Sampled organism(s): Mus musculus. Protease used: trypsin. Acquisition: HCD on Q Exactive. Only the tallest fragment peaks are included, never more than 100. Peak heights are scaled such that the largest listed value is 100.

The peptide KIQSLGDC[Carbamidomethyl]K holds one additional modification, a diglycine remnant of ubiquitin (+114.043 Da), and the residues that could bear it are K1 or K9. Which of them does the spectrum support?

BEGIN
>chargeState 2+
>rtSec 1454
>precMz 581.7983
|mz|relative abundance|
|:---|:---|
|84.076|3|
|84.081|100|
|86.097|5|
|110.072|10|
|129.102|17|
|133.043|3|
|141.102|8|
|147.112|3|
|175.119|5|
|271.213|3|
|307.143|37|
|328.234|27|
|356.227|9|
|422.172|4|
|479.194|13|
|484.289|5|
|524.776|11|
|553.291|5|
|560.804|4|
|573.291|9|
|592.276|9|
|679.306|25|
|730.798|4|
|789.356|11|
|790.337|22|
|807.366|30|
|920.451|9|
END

Take y2 at 307.143, y6 at 679.306 and y7 at 807.366: this evidence fits K1 and not K9. Localized to K1: K[GG]IQSLGDC[Carbamidomethyl]K.

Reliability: 0.99
Ion assignments: imm. K-17 at 84.081, y2 at 307.143, y7 at 807.366, a2 at 328.234, y6 at 679.306, y7-17 at 790.337, y1-18 at 129.102, y4 at 479.194, y7-18 at 789.356, b2 at 356.227, y5 at 592.276, y8 at 920.451, precursor-17^2+ at 573.291, imm. L/I at 86.097, b3 at 484.289, y3 at 422.172, y1 at 147.112, imm. C(cam) at 133.043